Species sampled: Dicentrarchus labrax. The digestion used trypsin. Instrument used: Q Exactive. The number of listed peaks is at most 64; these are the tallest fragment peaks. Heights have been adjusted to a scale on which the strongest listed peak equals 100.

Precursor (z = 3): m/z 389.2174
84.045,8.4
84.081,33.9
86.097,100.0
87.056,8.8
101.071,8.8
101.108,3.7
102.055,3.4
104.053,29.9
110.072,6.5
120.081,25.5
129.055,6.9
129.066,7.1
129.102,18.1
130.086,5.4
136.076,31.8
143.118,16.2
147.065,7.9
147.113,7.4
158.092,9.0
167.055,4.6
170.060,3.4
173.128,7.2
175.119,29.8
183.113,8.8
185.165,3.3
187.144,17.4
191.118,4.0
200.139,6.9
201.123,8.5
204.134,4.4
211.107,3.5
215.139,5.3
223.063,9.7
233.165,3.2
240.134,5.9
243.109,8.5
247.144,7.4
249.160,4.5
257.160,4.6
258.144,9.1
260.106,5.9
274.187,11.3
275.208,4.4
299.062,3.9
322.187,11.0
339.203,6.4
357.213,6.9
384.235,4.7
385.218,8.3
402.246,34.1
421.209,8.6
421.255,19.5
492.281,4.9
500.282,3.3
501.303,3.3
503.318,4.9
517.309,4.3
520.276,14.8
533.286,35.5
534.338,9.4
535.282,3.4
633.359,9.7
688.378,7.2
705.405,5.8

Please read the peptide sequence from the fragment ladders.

The precursor ion (m/z 389.2174, charge 3+) has a neutral mass of 1164.630 Da.

y ladder, read from the C-terminal end, beginning with water plus a proton (19.018):
y1 175.119: +156.101 = R
y2 274.187: +99.068 = V
y3 402.246: +128.059 = Q
y4 533.286: +131.040 = M
From the end of the y ladder to the whole peptide (MH+): 632.35 = an unresolved gap

b series, read from the N-terminus, beginning at a proton (1.007):
b2 258.144: +257.137 = maybe E + K, or R + T; order not shown
b3 357.213: +99.069 = V
b4 520.276: +163.063 = Y
b5 633.359: +113.083 = L/I

From these steps alone: [257.137 Da]VYLMQVR. L stands for leucine or isoleucine, which have the same mass.

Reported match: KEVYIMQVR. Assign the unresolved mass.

Gap 257.137 -> KE (257.138)
Peptide mass: 1164.633 Da (calculated).

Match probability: 99%
Fragment matches: 86.097 [Imm-L/I], 533.286 [y4], 402.246 [y3], 84.081 [Imm-K-NH3], 136.076 [Imm-Y], 104.053 [Imm-M], 175.119 [y1], 520.276 [b4], 274.187 [y2], 633.359 [b5], 258.144 [b2], 158.092 [y1-NH3], 101.071 [Imm-Q], 84.045 [Imm-E-H2O], 385.218 [y3-NH3], 357.213 [b3], 339.203 [b3-H2O], 240.134 [b2-H2O], 260.106 [int(MQ)], 492.281 [a4], 384.235 [y3-H2O], 257.160 [y2-NH3], 101.108 [a1], 102.055 [Imm-E]
Probable second peptide in the scan: AGNIVFR/2 at m/z 388.72, with 129.066 [b2], 243.109 [b3], 322.187 [y2], 421.255 [y3], 534.338 [y4], 705.405 [y6]